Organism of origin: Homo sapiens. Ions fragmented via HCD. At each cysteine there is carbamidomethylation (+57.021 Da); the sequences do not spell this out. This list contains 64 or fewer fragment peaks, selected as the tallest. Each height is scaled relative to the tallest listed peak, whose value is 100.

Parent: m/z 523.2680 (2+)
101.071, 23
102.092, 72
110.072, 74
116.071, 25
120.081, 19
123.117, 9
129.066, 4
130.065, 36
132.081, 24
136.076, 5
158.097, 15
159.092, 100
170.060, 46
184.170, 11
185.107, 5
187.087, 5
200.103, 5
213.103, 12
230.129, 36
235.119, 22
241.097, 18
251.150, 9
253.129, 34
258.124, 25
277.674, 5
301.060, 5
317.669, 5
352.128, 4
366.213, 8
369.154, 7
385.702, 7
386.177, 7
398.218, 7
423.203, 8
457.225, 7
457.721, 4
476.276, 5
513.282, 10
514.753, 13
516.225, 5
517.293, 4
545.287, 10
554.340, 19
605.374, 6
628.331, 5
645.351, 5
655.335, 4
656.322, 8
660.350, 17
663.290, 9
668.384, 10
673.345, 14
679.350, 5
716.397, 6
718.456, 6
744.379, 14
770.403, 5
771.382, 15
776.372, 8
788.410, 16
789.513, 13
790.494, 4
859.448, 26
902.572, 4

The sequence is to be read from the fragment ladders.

The precursor, m/z 523.2680 with charge state 2+, has neutral mass 1044.521 Da.

y ladder, read from the C-terminal end, beginning with water plus a proton (19.018):
y1 116.071: +97.053 = P
y2 253.129: +137.058 = H
y3 366.213: +113.084 = L/I
y4 513.282: +147.069 = F
y5 660.350: +147.068 = F
y6 788.410: +128.060 = Q
y7 859.448: +71.038 = A
Subtracting the last y ion from MH+: 186.08 = W

The match is WAQFFIHP (calculated mass 1044.518 Da). Telling L from I takes more than these masses.

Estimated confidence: confident, 99%
Peak identities: Imm-W at 159.09; Imm-H at 110.07; a2 at 230.13; y2 at 253.13; y7 at 859.45; y1 at 116.07; b2 at 258.12; Imm-Q at 101.07; y2-H2O at 235.12; Imm-F at 120.08; y5 at 660.35; y6 at 788.41; y6-NH3 at 771.38; precursor-NH3 2+ at 514.75; internal FFIH at 545.29; y4 at 513.28; internal IH at 251.15; b5-NH3 at 663.29; b6-NH3 at 776.37; internal QFF at 423.20; y3 at 366.21; internal FIH at 398.22; b7-NH3 2+ at 457.23; b3-NH3 at 369.15; internal AQ at 200.10; b4-NH3 at 516.23